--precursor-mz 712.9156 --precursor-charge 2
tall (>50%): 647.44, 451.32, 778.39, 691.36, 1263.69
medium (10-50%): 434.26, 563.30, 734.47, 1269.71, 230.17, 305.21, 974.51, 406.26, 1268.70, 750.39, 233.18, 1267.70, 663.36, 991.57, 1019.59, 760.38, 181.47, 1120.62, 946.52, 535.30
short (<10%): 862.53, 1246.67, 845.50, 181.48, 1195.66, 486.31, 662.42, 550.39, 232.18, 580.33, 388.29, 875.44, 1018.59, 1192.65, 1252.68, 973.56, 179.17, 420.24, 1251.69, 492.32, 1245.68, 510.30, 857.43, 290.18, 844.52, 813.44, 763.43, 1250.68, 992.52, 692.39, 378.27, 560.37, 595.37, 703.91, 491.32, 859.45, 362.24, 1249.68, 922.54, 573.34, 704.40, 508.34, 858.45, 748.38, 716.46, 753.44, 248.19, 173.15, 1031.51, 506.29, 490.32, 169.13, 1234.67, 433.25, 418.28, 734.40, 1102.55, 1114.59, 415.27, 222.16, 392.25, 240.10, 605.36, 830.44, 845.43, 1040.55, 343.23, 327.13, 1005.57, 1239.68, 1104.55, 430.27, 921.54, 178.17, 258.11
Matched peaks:
mz,ion
451.32,y(1)
550.39,y(2)
647.44,y(3)
734.47,y(4)
862.53,y(5)
991.57,y(6)
434.26,b(1)
563.30,b(2)
691.36,b(3)
778.39,b(4)
875.44,b(5)
974.51,b(6)
716.46,y(4)-18
844.52,y(5)-18
845.50,y(5)-17
973.56,y(6)-18
760.38,b(4)-18
857.43,b(5)-18
406.26,a(1)
535.30,a(2)
663.36,a(3)
750.39,a(4)
946.52,a(6)
703.91,precursor-18^2+
704.40,precursor-17^2+
240.10,internal EQ-18
258.11,internal EQ
305.21,tag ion
Best match: [+304.2071]-EEQSPVK[+304.2071]
Probability: 0.99
PTMs: a TMTpro tag on the N-terminus and a TMTpro tag on K7; Elemental formula: C50[13C]14H107N11[15N]4O20; Mass error: -0.1 ppm; Intensity explained: 59%; Bond coverage: 6 of 6; Observed mass: 1423.817 Da

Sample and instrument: Species listed for the study: Homo sapiens and Mus musculus. Recorded for this sample: run type: fraction series; material: hippocampus; tmt channels: wild type and Crbn knockout mice (4 each); fraction: 10. Proteolytic enzyme: trypsin. Which instrument and fragmentation? Orbitrap Eclipse and HCD.